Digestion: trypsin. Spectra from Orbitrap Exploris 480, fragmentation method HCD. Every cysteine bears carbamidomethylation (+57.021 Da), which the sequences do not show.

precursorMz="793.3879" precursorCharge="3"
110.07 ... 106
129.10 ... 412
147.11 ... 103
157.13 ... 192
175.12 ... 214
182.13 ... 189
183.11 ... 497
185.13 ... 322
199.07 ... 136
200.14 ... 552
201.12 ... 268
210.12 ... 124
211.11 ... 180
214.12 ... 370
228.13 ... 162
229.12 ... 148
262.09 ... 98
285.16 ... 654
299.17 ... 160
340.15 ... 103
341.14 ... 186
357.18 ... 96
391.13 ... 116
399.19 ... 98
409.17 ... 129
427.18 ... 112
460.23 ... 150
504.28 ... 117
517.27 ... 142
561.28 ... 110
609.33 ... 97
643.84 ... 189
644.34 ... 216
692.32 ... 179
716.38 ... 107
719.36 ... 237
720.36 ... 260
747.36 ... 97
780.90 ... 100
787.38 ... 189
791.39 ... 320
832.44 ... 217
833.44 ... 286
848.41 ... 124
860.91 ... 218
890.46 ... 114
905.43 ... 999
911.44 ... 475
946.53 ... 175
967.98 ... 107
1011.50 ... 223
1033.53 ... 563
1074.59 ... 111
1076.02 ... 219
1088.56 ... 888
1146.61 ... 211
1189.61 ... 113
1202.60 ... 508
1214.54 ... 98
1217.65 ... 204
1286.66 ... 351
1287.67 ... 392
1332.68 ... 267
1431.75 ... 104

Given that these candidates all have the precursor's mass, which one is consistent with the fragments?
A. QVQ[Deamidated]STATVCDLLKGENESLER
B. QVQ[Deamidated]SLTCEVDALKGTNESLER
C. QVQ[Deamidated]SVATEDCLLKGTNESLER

Option B.

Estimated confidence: very strong
Matched peaks: 905.43 -> y8, 1033.53 -> y9, 200.14 -> a2, 183.11 -> int SL-H2O, 911.44 -> y16(2+), 185.13 -> int AL, 201.12 -> int SL, 1332.68 -> y12, 1011.50 -> y18(2+), 1076.02 -> y19(2+), 860.91 -> y15(2+), 175.12 -> y1, 1146.61 -> y10, 1217.65 -> y11, 157.13 -> int AL-CO, 787.38 -> prec-H2O(3+), 211.11 -> b2-NH3, 228.13 -> b2, 229.12 -> int VQ[Deamidated], 517.27 -> y9(2+), 210.12 -> b2-H2O, 848.41 -> y7, 504.28 -> y4, 391.13 -> int TCE, 427.18 -> b4-NH3, 967.98 -> y17(2+), 716.38 -> y13(2+), 1431.75 -> y13, 340.15 -> b3-NH3, 780.90 -> y14(2+), 262.09 -> int TC, 1214.54 -> b11-H2O, 609.33 -> y11(2+), 747.36 -> y6, 357.18 -> b3